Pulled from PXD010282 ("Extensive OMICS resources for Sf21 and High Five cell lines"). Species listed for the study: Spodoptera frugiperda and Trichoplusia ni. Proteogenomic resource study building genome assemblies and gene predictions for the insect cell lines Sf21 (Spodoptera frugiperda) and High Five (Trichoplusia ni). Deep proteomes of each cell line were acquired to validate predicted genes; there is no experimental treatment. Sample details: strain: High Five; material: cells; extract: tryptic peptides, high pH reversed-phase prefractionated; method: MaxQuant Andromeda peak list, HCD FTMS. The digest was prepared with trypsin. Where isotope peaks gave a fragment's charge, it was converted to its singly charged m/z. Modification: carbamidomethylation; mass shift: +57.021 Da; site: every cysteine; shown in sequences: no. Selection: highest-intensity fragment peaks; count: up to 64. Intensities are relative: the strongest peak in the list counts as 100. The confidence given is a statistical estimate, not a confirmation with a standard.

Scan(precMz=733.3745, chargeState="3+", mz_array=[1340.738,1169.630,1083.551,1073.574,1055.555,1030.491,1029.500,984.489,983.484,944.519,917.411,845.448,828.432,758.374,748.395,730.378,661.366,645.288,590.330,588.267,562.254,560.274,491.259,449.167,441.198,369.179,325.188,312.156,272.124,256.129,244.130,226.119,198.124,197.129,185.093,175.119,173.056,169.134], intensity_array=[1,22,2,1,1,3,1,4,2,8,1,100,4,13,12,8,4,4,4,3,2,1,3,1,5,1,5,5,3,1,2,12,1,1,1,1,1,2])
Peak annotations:
  175.12 y1
  491.26 y4
  590.33 y5
  661.37 y6
  748.40 y7
  845.45 y8
  944.52 y9
  1169.63 y11
  173.06 b2
  272.12 b3
  369.18 b4
  1029.50 b10
  730.38 y7-H2O
  828.43 y8-NH3
  1055.56 y10-NH3
  244.13 a3
  169.13 VP-CO internal
  185.09 PS internal
  197.13 VP internal
  198.12 PQ-CO internal
  226.12 PQ internal
  256.13 PSA internal
  312.16 PVD internal
  325.19 PQV internal
  441.20 PVDE internal
  449.17 DEFG internal
  588.27 PVDEF internal
  645.29 PVDEFG internal
Rank 1: DGVPVDEFGLPQVPSAVQTSR
P(correct): 0.99
Modifications: none | Calculated mass: 2197.1015 Da | Matched intensity: 88% | Backbone bonds with an ion: 11 of 20 | Taxon: Trichoplusia ni | Neutral mass: 2197.102 Da